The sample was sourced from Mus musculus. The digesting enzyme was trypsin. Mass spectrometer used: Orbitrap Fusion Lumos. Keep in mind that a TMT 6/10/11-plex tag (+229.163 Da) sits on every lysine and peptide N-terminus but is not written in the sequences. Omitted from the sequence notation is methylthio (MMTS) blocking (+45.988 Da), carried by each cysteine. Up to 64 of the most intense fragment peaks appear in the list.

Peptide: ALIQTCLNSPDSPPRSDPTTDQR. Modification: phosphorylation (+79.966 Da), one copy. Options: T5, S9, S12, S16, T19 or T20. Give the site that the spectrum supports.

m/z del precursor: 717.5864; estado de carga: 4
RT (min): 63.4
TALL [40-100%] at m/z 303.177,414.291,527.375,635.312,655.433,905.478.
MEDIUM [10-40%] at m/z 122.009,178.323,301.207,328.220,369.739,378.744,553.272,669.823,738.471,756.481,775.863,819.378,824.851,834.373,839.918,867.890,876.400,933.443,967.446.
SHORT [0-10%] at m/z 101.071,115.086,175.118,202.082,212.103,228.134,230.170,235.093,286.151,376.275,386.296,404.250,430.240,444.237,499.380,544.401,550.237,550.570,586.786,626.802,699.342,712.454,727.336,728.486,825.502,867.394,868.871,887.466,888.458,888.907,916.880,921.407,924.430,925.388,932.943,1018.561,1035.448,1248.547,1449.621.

The residue carrying it is S12: ALIQTCLNSPDS[Phospho]PPRSDPTTDQR. A modification at S12 accounts for y14+++ at 550.237 and y14++ at 824.851, whereas one at S9 does not. Judged by y10++ at 586.786 and y11++ at 635.312, the fit is to S12 and not to S16. The signal assigned to b5 at 756.481, y14++ at 824.851 and b6 at 905.478 is compatible with S12 and not with T5.

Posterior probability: 0.99
Labelled peaks: imm Q (101.071), y1 (175.118), internal NS (202.082), internal LN (228.134), whole tag (230.170), y2-NH3 (286.151), b1 (301.207), y2 (303.177), a2 (386.296), b2 (414.291), a3 (499.380), b3 (527.375), y14+++ (550.237), y14+++ M+1 (550.570), internal PPRSD (553.272), y10++ (586.786), y11-NH3++ (626.802), y11++ (635.312), b4 (655.433), y12-H3PO4++ (669.823), y6-H2O (699.342), y13-H3PO4++ (727.336), a5 (728.486), b5-H2O (738.471), b5 (756.481), y14-H3PO4++ (775.863), y15-H3PO4++ (819.378), y14++ (824.851), y16-H3PO4++ (876.400), b6-H2O (887.466), b6-NH3 (888.458), b6 (905.478), y16-NH3++ (916.880), y16++ (925.388), y17-H3PO4++ (932.943), y17-H3PO4++ M+1 (933.443), b7 (1018.561)